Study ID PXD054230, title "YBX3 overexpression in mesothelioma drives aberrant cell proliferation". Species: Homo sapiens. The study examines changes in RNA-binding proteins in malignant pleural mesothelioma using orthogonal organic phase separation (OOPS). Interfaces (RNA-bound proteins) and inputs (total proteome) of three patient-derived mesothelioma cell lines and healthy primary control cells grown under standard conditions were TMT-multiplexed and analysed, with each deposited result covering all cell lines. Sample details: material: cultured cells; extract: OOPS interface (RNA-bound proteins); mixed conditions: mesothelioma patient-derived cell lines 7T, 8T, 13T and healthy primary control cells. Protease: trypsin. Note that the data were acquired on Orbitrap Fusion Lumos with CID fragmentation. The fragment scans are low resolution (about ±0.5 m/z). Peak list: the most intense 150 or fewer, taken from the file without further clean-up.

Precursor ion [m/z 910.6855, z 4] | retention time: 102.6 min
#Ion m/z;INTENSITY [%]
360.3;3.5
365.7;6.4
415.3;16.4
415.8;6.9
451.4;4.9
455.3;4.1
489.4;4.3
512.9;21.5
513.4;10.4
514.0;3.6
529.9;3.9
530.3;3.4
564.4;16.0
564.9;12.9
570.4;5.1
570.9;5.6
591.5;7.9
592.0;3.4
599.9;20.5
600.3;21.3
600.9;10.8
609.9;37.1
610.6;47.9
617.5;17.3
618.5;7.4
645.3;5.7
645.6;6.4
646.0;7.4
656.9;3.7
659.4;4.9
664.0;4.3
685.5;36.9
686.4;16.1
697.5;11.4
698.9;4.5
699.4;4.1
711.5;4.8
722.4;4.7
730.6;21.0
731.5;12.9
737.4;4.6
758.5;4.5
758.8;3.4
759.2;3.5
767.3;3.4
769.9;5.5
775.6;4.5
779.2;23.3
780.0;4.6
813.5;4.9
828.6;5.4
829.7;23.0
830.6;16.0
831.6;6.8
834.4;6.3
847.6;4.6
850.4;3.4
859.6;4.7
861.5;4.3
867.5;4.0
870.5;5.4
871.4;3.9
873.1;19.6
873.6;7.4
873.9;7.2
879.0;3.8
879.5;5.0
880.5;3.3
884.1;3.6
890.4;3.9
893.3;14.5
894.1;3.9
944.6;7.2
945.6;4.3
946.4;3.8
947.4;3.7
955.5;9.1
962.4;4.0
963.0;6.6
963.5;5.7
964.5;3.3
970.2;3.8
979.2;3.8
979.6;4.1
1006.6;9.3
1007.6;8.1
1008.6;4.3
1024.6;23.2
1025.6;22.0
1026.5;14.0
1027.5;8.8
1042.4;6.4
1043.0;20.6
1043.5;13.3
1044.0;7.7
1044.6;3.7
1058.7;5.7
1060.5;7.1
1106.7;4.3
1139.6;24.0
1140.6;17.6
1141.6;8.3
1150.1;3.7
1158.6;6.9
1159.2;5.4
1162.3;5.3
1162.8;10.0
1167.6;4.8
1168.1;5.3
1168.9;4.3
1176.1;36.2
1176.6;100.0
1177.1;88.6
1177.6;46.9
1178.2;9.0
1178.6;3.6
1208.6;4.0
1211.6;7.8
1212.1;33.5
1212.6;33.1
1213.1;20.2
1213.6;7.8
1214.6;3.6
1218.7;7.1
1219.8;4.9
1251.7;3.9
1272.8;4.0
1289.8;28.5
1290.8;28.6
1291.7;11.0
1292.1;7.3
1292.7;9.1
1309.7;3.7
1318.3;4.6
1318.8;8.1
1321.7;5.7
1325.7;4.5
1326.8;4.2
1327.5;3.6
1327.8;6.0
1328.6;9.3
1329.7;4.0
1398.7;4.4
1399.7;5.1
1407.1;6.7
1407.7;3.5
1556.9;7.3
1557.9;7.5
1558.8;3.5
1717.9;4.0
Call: [TMTpro]-ALGALVDNC[Carbamidomethyl]APGLC[Carbamidomethyl]PDWEAWDPNQPVENAR
ID confidence: 0.90
Modified residues: a TMTpro tag on the N-terminus, carbamidomethylation on C9 and carbamidomethylation on C14
Chemical formula: C152[13C]7H240N42[15N]2O50S2
Calculated monoisotopic mass: 3638.7207 Da
Error: -2.1 ppm
Bond coverage: 14 of 29
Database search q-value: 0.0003
Protein: Filamin-C (FLNC, Q14315)
Protein's organism: Homo sapiens
Precursor neutral mass: 3638.713 Da
Order not fixed by the main ion series: A1-A4, P11-L13, C14-A19, P22-N23, P25-E27, N28-R30
Peaks accounted for:
360.3	y3+
415.3	b6++
512.9	y9++
609.9	b9++
617.5	b4+
618.5	b4+ iso1
685.5	y6+
686.4	y6+ iso1
730.6	b5+
731.5	b5+ iso1
779.2	b13++
813.5	y7+
829.7	b6+
944.6	b7+
945.6	b7+ iso1
1006.6	y9-H2O+
1024.6	y9+
1058.7	b8+
1139.6	y10+
1140.6	y10+ iso1
1176.1	y20++
1218.7	b9+
1219.8	b9+ iso1
1272.8	b10-NH3+
1289.8	b10+
1290.8	b10+ iso1
1325.7	y11+
1326.8	y11+ iso1
1556.9	b13+
1557.9	b13+ iso1